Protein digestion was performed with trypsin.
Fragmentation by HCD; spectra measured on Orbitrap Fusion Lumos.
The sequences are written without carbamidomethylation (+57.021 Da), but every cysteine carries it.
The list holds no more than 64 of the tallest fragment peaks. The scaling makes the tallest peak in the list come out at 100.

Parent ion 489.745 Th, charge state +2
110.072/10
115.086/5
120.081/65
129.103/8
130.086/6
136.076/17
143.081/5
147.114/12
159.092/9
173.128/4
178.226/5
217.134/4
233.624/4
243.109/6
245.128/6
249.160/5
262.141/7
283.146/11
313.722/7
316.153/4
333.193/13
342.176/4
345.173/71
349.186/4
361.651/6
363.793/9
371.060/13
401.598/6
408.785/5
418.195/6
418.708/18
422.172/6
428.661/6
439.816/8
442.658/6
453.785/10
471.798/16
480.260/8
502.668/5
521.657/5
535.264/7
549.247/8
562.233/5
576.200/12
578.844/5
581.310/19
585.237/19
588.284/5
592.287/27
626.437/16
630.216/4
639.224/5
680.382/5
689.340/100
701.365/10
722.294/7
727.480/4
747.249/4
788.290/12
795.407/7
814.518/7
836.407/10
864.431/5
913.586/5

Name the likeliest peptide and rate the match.
1. AAFPGWSSR - firm, 99%

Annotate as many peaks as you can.
a2+ = 115.086, imm. F = 120.081, b2+ = 143.081, imm. W = 159.092, y2-NH3+ = 245.128, y6++ = 345.173, y3+ = 349.186, y7++ = 418.708, y4+ = 535.264, y5+ = 592.287, y6+ = 689.340, y7+ = 836.407
Apparently also in the isolation window: AHTM(+15.99)TDDVTFWK, 3+, precursor 489.89. Ions: y1+ = 147.114, y2+ = 333.193, y3+ = 480.260, y4+ = 581.310, y5+ = 680.382, b7+ = 788.290, y6+ = 795.407